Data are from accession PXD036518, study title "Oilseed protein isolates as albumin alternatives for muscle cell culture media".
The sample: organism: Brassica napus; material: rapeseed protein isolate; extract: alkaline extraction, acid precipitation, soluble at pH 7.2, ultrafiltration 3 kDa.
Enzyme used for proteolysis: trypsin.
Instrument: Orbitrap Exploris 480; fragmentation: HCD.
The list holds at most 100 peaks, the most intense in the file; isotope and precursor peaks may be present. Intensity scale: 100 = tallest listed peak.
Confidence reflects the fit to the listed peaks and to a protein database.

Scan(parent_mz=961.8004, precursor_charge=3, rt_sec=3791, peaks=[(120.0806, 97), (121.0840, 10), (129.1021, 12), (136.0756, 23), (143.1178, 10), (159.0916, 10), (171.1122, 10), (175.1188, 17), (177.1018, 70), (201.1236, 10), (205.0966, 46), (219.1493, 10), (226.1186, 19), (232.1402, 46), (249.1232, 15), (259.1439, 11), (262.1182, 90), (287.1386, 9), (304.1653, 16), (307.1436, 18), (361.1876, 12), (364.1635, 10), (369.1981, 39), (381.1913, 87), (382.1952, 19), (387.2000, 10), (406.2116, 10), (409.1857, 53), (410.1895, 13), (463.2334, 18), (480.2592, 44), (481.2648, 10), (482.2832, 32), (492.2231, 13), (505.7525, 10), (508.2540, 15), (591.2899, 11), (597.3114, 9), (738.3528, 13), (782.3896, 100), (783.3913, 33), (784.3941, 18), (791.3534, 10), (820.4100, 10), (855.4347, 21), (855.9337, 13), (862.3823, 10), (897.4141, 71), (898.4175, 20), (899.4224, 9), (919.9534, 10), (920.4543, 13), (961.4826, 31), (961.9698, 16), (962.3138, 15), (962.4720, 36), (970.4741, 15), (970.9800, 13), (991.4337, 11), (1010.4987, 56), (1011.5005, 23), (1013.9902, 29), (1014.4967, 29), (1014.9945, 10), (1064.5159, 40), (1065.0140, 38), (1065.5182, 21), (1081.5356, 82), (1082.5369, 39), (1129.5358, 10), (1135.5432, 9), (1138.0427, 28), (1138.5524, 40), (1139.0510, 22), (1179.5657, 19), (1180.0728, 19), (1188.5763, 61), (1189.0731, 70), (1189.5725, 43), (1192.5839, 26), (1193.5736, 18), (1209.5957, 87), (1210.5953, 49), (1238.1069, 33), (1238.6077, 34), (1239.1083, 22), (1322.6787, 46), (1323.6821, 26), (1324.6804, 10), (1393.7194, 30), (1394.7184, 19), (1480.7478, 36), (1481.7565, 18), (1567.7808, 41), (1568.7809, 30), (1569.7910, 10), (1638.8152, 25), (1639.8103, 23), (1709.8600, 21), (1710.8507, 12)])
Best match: GFGFVTFTSTEAASSAIQALDGQDLHGR
Match probability: 99%
Formula: C126H191N35O43
Precursor error: -1.4 ppm
Bond coverage: 25 of 27
Neutral mass: 2882.379 Da
Order taken from the database: G1-F2, G22-Q23
Peaks accounted for: 175.1188 is y1, 232.1402 is y2, 369.1981 is y3, 482.2832 is y4, 597.3114 is y5, 782.3896 is y7, 897.4141 is y8, 1010.4987 is y9, 505.7525 is y9^2, 1081.5356 is y10, 1209.5957 is y11, 1322.6787 is y12, 1393.7194 is y13, 1480.7478 is y14, 1567.7808 is y15, 1638.8152 is y16, 1709.8600 is y17, 855.4347 is y17^2, 919.9534 is y18^2, 970.4741 is y19^2, 1013.9902 is y20^2, 1064.5159 is y21^2, 1138.0427 is y22^2, 1188.5763 is y23^2, 1238.1069 is y24^2, 205.0966 is b2, 262.1182 is b3, 409.1857 is b4, 508.2540 is b5, 1129.5358 is y22-17^2, 1179.5657 is y23-18^2, 591.2899 is b6-18, 738.3528 is b7-18, 177.1018 is a2, 381.1913 is a4, 480.2592 is a5, 201.1236 is int(VT), 249.1232 is int(TF), 304.1653 is int(GFV), 120.0806 is imm F, 121.0840 is imm F M+1, 382.1952 is a4 M+1, 410.1895 is b4 M+1, 481.2648 is a5 M+1, 783.3913 is y7 M+1, 784.3941 is y7 M+2, 855.9337 is y17^2 M+1, 898.4175 is y8 M+1, 899.4224 is y8 M+2, 920.4543 is y18^2 M+1, 970.9800 is y19^2 M+1, 1011.5005 is y9 M+1, 1014.4967 is y20^2 M+1, 1014.9945 is y20^2 M+2, 1065.0140 is y21^2 M+1, 1065.5182 is y21^2 M+2, 1082.5369 is y10 M+1, 1138.5524 is y22^2 M+1, 1139.0510 is y22^2 M+2, 1180.0728 is y23-18^2 M+1, 1189.0731 is y23^2 M+1, 1189.5725 is y23^2 M+2, 1210.5953 is y11 M+1, 1238.6077 is y24^2 M+1, 1239.1083 is y24^2 M+2, 1323.6821 is y12 M+1, 1324.6804 is y12 M+2, 1394.7184 is y13 M+1, 1481.7565 is y14 M+1, 1568.7809 is y15 M+1, 1569.7910 is y15 M+2, 1639.8103 is y16 M+1, 1710.8507 is y17 M+1